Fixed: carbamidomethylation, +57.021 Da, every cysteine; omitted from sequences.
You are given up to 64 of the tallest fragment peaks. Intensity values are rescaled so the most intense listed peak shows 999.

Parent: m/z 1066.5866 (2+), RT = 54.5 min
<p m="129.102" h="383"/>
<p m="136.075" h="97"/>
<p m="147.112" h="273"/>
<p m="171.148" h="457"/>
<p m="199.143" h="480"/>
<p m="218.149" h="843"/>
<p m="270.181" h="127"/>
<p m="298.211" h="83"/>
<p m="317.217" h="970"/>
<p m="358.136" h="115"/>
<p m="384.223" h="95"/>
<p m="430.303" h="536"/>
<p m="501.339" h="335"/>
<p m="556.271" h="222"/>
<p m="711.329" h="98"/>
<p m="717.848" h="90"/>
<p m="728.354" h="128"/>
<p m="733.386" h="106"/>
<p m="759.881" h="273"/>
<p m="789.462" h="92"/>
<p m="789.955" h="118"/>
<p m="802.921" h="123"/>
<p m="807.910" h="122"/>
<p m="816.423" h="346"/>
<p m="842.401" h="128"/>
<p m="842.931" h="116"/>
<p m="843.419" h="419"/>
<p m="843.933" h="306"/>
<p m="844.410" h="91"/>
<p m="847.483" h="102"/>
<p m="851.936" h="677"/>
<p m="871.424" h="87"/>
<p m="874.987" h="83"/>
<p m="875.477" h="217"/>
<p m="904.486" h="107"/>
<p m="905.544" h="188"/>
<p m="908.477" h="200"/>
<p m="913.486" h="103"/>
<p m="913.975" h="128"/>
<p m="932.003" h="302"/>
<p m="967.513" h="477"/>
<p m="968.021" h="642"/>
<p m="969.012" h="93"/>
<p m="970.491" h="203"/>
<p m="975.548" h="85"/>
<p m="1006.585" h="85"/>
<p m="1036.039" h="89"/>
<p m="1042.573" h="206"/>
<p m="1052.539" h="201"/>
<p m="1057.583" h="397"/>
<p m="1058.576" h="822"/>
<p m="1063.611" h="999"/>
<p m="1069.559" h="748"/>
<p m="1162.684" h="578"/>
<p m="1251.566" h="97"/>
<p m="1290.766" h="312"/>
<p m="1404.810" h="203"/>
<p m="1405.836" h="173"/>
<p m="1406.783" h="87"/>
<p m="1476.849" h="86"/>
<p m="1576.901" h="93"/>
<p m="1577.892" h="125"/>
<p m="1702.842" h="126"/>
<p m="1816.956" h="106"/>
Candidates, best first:
1) VVANGDTANKVGTYQLAIVAK 99%
Formula: C94H158N26O30
Calculated mass: 2131.1637 Da
Intensity explained: 78%
Backbone bonds with an ion: 16 of 20
Protein: Methylthioribose-1-phosphate isomerase (MRI1, Q9BV20)
Taxon: Homo sapiens
Observed mass: 2131.159 Da
Explained peaks: [(147.112, "y_1"), (218.149, "y_2"), (317.217, "y_3"), (430.303, "y_4"), (501.339, "y_5"), (905.544, "y_8"), (1006.585, "y_9"), (1063.611, "y_10"), (1162.684, "y_11"), (1290.766, "y_12"), (1404.810, "y_13"), (1576.901, "y_15"), (874.987, "y_17^2"), (932.003, "y_18^2"), (967.513, "y_19^2"), (199.143, "b_2"), (270.181, "b_3"), (384.223, "b_4"), (556.271, "b_6"), (728.354, "b_8"), (842.401, "b_9"), (970.491, "b_10"), (1069.559, "b_11"), (759.881, "b_15^2"), (816.423, "b_16^2"), (851.936, "b_17^2"), (908.477, "b_18^2"), (129.102, "y_1-18"), (711.329, "b_8-17"), (1052.539, "b_11-17"), (807.910, "b_16-17^2"), (842.931, "b_17-18^2"), (843.419, "b_17-17^2"), (171.148, "a_2"), (1057.583, "precursor-18^2"), (298.211, "int(LAI)"), (358.136, "int(ANGD)"), (136.075, "imm. Y"), (968.021, "y_19^2 isotope"), (1577.892, "y_15 isotope")]

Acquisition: The biological material was derived from Homo sapiens. Experimental condition: extract: whole proteome; method: triplex SILAC (light/medium/heavy), basic reversed-phase fractionation, Q Exactive; silac mix: light lenalidomide 1 uM, medium lenalidomide 10 uM, heavy DMSO; fraction: 12. Digestion of the proteins employed trypsin. Fragmentation was done with HCD.